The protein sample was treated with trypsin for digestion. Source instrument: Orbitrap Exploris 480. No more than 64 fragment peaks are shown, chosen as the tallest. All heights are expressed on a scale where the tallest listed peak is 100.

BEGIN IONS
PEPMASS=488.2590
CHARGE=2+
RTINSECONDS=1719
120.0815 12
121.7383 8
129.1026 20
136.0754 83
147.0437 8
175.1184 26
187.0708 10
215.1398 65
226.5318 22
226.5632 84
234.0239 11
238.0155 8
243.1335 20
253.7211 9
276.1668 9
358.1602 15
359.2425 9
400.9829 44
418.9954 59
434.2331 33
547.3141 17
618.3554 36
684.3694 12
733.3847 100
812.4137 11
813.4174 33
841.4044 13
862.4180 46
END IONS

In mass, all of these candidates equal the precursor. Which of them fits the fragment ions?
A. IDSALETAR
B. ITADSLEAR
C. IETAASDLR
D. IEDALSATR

(D)

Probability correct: 99%
Marked peaks: 175.1184: y1 | 276.1668: y2 | 434.2331: y4 | 547.3141: y5 | 618.3554: y6 | 733.3847: y7 | 862.4180: y8 | 243.1335: b2 | 358.1602: b3 | 215.1398: a2 | 187.0708: int. DA